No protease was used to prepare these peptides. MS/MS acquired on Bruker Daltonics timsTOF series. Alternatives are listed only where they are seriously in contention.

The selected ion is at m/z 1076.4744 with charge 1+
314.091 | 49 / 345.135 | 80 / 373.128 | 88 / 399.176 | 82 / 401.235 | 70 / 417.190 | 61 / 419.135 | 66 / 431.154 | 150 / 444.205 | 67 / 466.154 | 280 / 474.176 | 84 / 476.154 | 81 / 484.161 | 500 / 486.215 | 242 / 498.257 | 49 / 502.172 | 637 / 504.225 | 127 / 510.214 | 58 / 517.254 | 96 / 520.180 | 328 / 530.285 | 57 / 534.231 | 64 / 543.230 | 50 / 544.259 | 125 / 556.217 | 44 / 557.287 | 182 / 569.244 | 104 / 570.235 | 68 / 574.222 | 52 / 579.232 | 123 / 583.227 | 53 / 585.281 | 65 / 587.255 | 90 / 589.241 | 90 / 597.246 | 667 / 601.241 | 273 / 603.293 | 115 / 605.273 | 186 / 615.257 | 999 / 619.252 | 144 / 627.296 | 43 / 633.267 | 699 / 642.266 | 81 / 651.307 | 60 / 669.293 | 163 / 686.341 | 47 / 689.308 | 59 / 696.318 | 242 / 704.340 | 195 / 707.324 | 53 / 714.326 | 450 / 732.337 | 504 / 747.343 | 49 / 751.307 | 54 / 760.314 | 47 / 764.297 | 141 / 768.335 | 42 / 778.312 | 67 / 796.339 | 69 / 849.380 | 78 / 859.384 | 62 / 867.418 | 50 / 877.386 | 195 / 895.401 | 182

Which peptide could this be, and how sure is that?
ESDSTIVYY
Estimated confidence: firm

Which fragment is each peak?
345.135 -> y2; 401.235 -> int STIV; 417.190 -> int DSTI; 419.135 -> b4; 444.205 -> y3; 502.172 -> b5-H2O; 520.180 -> b5; 557.287 -> y4; 605.273 -> a6; 615.257 -> b6-H2O; 633.267 -> b6; 704.340 -> a7; 714.326 -> b7-H2O; 732.337 -> b7; 877.386 -> b8-H2O; 895.401 -> b8